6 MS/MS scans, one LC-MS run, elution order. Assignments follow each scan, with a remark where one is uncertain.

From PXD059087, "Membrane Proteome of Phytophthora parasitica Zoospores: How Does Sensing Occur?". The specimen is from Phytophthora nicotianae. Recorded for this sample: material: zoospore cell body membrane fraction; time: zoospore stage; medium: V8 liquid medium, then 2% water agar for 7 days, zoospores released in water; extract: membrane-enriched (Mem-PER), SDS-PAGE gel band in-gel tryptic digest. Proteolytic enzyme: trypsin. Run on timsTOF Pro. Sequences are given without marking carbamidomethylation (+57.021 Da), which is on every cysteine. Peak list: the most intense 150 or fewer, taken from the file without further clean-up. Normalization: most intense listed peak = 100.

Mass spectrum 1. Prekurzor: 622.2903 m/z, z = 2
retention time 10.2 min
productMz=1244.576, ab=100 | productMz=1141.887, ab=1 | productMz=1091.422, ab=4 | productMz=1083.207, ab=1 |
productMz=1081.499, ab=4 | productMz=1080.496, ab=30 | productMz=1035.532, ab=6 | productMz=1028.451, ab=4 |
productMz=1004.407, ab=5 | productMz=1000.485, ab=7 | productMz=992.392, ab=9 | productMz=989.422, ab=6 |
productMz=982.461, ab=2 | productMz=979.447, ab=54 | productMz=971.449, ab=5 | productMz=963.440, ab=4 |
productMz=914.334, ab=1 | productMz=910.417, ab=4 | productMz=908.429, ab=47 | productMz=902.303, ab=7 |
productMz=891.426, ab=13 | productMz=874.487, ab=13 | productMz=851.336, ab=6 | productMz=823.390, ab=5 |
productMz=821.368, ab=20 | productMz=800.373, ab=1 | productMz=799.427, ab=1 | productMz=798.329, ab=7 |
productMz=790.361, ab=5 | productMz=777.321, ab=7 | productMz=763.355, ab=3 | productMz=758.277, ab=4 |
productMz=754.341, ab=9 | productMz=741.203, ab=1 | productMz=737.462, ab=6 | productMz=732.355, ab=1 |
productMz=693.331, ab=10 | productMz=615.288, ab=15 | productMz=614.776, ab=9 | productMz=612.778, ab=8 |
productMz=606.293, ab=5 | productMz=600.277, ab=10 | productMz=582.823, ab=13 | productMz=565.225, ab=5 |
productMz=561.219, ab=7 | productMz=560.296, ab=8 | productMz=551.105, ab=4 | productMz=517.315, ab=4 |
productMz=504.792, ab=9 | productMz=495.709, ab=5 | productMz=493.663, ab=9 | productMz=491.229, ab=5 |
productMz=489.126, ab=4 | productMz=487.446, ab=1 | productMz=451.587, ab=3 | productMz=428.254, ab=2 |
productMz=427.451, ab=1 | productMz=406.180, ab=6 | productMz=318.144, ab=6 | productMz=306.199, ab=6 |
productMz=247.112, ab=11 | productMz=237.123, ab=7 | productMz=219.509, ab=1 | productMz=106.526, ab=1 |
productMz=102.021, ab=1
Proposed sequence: no confident match
Observed mass: 1242.566 Da

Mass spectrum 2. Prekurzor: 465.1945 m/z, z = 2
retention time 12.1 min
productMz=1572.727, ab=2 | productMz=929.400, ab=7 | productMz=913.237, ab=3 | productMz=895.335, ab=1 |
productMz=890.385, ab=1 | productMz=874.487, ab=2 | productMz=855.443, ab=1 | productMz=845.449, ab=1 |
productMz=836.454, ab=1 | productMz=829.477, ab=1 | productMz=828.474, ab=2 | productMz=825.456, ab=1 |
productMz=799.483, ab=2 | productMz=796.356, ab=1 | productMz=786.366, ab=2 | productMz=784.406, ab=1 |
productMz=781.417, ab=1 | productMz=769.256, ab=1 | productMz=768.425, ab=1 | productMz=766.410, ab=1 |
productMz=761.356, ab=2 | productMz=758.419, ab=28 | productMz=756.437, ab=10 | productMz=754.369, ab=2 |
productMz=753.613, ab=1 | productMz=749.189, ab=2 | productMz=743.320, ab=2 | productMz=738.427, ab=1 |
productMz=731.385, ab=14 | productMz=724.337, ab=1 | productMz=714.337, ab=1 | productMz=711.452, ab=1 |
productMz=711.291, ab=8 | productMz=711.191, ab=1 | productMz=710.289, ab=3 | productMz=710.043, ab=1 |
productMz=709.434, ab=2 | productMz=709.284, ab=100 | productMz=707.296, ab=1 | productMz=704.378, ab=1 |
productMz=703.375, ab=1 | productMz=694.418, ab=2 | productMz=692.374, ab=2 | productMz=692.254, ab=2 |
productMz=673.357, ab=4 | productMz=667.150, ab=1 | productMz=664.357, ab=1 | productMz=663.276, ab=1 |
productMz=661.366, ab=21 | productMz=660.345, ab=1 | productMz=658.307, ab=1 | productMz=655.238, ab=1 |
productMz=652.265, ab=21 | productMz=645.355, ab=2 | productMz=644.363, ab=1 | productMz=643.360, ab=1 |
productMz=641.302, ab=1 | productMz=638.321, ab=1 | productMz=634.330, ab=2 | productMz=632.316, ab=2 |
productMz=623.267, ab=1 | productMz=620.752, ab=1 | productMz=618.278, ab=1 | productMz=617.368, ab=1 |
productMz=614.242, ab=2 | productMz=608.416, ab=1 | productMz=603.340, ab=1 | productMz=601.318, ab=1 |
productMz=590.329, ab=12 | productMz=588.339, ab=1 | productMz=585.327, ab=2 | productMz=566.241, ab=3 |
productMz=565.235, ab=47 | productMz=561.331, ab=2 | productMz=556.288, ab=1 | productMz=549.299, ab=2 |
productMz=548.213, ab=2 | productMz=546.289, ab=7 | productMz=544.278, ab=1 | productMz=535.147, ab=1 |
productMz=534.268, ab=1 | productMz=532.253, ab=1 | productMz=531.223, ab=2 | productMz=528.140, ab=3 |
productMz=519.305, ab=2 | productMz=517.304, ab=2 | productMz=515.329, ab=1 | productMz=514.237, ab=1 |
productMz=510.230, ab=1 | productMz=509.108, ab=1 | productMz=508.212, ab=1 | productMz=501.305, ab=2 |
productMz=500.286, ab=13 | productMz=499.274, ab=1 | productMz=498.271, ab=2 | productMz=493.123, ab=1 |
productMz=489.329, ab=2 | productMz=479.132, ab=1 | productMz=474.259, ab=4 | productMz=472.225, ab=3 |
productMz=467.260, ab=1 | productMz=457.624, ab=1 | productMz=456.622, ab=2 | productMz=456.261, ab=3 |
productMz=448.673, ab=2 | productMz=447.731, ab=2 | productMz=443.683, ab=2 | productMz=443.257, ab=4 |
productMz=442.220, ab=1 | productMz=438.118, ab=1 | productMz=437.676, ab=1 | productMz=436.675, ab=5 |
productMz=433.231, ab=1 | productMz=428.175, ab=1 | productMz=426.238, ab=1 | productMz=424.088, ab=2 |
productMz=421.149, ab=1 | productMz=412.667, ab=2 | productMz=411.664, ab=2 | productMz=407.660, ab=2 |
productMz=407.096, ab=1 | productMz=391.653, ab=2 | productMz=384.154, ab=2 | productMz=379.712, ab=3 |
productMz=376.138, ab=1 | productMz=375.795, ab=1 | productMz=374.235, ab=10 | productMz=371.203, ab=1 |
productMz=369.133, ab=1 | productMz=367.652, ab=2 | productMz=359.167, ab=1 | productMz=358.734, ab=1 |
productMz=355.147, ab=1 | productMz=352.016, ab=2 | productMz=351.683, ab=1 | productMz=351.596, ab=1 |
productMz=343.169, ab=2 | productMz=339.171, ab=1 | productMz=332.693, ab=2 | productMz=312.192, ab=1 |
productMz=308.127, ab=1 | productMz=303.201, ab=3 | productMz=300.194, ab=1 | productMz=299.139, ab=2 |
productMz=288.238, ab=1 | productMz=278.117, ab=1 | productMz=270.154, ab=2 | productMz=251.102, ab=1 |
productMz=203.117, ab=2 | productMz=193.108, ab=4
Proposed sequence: unassigned
Observed mass: 928.374 Da

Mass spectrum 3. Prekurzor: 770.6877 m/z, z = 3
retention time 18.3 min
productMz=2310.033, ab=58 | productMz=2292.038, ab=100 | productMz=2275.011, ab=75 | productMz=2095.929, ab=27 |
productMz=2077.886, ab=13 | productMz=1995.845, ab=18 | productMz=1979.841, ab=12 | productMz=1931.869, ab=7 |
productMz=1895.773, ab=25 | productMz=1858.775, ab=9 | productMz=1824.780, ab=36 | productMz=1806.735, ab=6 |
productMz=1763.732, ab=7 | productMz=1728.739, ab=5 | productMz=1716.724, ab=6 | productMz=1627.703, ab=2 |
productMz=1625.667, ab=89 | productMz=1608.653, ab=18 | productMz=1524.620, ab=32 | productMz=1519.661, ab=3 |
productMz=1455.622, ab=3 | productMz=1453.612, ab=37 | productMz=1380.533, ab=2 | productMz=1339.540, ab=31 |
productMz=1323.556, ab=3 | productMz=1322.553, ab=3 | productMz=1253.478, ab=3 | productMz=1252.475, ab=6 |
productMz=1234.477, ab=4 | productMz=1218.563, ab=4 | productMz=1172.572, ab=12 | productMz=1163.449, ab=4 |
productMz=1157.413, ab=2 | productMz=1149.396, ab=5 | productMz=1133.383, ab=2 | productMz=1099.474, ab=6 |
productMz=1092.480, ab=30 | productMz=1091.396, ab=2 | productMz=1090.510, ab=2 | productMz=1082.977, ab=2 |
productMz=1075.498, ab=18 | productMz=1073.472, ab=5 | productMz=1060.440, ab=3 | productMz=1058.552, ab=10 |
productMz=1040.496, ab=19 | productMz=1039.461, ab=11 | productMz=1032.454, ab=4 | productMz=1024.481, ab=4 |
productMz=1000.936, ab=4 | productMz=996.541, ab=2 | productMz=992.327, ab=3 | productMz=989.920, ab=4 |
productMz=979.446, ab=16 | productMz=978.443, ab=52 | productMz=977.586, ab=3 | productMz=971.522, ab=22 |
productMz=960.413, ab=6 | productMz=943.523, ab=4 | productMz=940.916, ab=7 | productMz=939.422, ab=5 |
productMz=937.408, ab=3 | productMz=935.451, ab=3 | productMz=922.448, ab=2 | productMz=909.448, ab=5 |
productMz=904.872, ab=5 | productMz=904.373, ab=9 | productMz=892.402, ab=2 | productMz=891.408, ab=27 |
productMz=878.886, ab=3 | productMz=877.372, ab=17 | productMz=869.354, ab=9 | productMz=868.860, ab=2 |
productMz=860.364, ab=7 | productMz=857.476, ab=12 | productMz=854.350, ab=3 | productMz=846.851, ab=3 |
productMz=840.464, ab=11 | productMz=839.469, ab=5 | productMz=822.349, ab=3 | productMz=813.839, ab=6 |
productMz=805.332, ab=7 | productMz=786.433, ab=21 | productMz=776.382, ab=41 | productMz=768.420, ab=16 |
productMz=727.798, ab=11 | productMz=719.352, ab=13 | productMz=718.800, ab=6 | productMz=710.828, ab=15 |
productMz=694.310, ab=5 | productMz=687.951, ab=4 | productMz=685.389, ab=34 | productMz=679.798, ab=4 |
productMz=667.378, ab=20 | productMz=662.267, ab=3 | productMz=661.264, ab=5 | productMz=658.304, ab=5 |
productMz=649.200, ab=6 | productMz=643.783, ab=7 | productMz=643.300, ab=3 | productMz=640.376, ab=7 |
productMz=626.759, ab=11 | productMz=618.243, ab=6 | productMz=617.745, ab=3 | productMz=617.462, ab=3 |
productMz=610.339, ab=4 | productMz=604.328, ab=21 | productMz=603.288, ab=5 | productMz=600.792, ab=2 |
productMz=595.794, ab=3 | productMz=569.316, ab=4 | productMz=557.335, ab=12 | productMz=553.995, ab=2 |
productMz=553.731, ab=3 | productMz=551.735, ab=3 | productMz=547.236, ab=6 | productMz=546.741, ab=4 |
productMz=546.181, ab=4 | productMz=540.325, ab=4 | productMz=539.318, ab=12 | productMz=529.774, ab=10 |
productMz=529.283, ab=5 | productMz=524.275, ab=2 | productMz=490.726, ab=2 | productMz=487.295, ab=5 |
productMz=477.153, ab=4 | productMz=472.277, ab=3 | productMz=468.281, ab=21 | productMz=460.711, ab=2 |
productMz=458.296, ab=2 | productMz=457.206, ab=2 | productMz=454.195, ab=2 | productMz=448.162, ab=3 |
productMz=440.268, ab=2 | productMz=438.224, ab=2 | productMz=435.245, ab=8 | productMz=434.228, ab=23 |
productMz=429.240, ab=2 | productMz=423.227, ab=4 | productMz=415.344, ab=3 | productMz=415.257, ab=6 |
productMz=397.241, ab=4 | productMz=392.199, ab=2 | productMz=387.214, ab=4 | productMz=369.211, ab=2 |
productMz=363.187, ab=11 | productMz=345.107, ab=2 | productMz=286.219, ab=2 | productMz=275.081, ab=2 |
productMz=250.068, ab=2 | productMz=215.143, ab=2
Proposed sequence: no peptide assigned
Observed mass: 2309.041 Da

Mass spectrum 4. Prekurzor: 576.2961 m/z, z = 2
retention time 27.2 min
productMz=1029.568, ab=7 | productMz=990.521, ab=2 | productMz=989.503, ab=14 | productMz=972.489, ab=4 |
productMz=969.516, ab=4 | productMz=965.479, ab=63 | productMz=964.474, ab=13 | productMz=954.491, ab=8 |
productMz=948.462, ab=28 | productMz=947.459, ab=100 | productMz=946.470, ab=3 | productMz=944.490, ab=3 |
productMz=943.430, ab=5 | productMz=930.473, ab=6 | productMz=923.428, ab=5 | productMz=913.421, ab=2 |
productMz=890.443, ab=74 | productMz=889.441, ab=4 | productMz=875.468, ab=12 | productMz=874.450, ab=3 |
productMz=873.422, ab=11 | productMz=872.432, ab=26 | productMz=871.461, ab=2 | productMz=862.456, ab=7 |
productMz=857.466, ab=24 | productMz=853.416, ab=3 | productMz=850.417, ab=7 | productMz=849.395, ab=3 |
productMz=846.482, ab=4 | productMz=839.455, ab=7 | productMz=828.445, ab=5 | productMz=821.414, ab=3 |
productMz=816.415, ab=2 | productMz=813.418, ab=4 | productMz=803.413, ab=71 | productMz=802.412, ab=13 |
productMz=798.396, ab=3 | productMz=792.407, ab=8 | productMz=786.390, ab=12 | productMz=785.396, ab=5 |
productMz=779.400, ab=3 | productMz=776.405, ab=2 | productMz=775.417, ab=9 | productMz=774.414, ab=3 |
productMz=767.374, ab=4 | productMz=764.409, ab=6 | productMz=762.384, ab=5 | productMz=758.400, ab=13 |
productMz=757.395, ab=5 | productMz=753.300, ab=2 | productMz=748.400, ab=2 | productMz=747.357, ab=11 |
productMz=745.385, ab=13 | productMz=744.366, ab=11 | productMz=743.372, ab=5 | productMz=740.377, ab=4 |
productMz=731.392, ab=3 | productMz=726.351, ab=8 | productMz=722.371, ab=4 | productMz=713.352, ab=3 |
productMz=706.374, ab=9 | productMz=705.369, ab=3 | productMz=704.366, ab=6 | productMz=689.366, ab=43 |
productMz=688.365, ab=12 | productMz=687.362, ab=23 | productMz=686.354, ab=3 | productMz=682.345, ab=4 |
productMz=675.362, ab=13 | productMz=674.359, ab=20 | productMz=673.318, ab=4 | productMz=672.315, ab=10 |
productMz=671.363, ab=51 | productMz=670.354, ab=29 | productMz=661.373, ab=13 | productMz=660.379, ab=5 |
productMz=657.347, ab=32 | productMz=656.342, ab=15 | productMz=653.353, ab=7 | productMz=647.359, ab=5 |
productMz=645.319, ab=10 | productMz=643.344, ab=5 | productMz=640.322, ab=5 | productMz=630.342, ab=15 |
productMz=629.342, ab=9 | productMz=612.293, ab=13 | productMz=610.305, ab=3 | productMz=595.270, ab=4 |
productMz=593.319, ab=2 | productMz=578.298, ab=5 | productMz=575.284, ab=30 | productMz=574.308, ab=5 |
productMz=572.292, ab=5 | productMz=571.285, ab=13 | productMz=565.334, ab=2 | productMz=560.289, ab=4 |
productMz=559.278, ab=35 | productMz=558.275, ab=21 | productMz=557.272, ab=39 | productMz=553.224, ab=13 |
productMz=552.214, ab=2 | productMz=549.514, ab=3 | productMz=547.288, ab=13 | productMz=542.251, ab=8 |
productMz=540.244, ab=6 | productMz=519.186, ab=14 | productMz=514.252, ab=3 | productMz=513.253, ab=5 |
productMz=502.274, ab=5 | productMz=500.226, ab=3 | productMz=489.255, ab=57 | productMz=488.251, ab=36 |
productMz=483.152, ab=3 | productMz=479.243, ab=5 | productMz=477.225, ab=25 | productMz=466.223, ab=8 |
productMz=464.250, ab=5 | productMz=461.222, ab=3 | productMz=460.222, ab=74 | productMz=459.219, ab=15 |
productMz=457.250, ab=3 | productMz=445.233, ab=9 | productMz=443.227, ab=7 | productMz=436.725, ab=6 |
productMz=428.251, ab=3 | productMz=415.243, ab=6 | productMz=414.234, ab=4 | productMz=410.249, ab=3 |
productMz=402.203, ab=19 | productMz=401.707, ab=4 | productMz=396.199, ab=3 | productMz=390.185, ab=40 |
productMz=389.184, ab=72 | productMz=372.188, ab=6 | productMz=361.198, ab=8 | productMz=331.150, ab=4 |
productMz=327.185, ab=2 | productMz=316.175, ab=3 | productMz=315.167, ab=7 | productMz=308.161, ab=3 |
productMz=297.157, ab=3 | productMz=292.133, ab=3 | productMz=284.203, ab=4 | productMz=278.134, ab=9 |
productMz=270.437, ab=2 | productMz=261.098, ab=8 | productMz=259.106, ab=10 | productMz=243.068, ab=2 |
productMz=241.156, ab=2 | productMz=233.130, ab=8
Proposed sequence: not identified
Observed mass: 1150.578 Da

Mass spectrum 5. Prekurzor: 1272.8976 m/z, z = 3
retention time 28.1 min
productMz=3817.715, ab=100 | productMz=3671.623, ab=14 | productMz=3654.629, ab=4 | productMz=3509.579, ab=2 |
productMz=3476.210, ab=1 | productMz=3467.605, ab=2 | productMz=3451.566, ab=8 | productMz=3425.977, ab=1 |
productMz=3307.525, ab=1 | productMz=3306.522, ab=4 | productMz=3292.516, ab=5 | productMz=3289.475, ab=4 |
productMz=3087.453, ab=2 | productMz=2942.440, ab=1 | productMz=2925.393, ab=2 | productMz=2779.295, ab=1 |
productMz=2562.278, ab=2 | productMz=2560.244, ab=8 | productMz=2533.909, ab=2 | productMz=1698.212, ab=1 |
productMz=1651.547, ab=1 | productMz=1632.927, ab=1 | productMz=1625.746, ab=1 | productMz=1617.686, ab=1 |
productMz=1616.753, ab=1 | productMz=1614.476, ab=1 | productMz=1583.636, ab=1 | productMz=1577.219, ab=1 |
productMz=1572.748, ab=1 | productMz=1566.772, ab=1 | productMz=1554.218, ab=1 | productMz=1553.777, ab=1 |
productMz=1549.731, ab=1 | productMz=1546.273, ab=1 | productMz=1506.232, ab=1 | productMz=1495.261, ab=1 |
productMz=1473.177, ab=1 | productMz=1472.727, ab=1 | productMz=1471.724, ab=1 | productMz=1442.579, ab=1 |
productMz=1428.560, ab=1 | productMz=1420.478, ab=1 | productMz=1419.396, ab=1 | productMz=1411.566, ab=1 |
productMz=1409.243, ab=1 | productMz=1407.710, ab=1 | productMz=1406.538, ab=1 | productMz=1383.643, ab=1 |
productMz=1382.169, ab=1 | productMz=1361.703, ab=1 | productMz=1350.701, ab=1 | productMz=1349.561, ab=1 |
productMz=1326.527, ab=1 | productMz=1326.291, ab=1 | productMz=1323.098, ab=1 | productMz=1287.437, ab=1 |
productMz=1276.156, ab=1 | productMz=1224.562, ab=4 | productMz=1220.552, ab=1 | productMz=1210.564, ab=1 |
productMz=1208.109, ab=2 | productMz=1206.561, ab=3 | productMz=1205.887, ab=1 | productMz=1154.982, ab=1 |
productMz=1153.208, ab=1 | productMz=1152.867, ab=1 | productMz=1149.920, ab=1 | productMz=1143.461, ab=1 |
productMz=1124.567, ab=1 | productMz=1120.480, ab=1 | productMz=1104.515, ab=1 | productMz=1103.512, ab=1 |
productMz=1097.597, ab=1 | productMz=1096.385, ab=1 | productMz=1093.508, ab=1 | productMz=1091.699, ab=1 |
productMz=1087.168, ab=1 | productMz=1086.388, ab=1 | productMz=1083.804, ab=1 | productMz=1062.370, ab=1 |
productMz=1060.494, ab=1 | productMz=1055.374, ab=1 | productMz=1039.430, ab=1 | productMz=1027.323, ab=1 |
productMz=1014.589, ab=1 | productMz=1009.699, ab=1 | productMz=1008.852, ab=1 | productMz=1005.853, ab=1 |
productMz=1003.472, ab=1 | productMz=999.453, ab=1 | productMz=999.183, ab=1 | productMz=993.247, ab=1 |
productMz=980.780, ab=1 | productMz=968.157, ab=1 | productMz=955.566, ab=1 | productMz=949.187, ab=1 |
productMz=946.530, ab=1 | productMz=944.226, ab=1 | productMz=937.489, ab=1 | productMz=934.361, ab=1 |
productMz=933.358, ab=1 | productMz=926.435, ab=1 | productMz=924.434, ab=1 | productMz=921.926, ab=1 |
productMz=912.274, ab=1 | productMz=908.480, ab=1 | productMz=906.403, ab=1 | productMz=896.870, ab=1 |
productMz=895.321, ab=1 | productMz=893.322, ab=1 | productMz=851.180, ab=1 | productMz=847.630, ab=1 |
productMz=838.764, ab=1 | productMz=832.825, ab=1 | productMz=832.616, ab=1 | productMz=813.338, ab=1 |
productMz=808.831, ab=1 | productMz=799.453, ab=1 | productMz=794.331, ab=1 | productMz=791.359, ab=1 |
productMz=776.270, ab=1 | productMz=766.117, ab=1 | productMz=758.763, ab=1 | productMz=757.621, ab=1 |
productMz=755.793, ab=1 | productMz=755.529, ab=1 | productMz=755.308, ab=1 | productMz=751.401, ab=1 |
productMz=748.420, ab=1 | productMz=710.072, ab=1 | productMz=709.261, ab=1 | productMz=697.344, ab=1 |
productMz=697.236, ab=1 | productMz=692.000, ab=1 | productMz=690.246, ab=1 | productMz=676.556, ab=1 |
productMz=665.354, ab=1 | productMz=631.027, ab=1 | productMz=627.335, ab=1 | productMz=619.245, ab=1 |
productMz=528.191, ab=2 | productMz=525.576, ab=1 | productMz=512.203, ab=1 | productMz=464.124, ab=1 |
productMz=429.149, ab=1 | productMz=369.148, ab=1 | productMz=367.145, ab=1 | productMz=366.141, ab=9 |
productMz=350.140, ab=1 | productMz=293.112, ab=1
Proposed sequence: no confident match
Observed mass: 3815.671 Da

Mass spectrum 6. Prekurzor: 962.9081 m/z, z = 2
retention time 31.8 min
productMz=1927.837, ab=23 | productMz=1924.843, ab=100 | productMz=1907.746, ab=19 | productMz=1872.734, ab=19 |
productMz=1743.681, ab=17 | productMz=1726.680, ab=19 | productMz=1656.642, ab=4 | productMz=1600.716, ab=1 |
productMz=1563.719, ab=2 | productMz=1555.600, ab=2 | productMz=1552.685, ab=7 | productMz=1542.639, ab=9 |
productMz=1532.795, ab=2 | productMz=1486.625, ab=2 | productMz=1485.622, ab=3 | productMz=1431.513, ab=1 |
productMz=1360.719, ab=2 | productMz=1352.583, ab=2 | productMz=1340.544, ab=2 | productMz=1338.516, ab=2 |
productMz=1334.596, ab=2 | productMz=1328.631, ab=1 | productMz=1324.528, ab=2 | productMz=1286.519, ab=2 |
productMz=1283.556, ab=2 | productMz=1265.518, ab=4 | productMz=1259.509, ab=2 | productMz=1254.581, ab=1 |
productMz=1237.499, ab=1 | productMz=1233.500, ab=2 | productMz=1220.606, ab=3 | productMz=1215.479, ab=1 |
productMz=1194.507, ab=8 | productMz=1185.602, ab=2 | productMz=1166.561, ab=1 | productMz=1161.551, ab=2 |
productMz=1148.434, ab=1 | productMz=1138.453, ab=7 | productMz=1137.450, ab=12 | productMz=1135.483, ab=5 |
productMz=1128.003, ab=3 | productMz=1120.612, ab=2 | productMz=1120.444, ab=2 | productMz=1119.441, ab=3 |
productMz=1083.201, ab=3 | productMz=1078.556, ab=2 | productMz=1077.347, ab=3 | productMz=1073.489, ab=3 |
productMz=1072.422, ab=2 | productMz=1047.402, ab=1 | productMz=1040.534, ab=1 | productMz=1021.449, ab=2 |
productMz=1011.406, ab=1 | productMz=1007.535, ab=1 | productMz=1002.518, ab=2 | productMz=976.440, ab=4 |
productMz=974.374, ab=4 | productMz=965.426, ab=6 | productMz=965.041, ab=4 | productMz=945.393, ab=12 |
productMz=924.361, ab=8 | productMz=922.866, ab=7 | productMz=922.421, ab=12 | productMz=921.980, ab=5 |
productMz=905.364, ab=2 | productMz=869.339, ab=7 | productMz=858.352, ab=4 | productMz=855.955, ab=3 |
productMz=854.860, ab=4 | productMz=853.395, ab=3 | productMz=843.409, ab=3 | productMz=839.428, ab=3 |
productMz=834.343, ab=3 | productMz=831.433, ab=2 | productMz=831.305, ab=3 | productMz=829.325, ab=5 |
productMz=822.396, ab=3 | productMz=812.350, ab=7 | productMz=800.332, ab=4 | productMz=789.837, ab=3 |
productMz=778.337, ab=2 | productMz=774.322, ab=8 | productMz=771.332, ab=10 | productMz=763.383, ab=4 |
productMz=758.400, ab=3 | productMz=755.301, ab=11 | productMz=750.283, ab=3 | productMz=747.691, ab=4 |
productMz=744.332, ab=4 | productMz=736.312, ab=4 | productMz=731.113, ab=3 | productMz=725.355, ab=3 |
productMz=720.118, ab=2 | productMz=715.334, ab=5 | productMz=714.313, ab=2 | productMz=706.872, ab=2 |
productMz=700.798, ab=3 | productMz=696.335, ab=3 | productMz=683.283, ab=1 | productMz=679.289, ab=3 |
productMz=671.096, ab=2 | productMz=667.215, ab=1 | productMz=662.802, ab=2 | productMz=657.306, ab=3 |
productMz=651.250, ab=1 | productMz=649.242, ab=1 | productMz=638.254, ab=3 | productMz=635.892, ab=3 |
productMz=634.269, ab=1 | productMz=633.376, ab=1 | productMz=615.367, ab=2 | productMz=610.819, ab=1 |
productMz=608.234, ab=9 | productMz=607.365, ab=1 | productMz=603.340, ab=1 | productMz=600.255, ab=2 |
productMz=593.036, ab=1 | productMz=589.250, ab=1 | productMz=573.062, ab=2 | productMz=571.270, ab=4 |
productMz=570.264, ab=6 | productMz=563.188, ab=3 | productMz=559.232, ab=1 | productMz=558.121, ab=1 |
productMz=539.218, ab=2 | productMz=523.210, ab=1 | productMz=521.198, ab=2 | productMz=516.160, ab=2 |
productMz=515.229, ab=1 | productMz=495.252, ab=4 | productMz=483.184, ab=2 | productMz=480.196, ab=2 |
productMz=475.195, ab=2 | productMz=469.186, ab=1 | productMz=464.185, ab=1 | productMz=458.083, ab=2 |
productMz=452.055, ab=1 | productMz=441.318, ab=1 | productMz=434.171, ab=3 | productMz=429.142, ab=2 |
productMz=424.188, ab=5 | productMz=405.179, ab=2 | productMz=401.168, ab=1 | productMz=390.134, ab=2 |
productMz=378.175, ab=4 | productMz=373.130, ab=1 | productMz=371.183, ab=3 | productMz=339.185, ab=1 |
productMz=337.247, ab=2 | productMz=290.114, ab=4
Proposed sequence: no peptide assigned
Observed mass: 1923.802 Da